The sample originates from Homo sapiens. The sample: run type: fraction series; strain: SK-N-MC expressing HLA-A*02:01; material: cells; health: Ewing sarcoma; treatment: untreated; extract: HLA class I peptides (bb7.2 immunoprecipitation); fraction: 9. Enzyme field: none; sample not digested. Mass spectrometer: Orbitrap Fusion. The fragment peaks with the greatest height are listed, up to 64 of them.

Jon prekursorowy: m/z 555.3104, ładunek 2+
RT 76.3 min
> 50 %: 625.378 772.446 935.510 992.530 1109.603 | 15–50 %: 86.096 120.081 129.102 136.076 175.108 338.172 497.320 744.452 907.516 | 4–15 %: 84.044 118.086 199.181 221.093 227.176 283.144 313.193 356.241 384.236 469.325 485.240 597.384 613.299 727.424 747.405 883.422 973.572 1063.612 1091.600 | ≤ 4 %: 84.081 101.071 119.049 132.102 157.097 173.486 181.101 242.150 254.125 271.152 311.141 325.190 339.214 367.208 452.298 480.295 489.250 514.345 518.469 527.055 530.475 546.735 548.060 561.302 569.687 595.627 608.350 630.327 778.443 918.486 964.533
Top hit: RNIIQFYGV
Reliability: very high
Also possible: n/a
Modifications: none | Molecular formula: C52H80N14O13 | Monoisotopic mass: 1108.6029 Da | Mass error: +3.0 ppm | Intensity explained: 79% | Organism: Homo sapiens | Observed mass: 1108.606 Da | Residues the ladder does not order: R1-N2
Explained peaks: y1 = 118.086, y2 = 175.108, y3 = 338.172, y4 = 485.240, y5 = 613.299, b2 = 271.152, b3 = 384.236, b4 = 497.320, b5 = 625.378, b5++ = 313.193, b6 = 772.446, b7 = 935.510, b8 = 992.530, y2-H2O = 157.097, b2-NH3 = 254.125, b3-NH3 = 367.208, b4-NH3 = 480.295, b5-NH3 = 608.350, b7-NH3 = 918.486, a3 = 356.241, a4 = 469.325, a5 = 597.384, a6 = 744.452, a7 = 907.516, a8 = 964.533, internal II-CO = 199.181, internal YG = 221.093, internal II = 227.176, internal IQ = 242.150, internal FY-CO = 283.144, internal FY = 311.141, Q-NH3 immonium = 84.044, L/I immonium = 86.096, Q immonium = 101.071, F immonium = 120.081, Y immonium = 136.076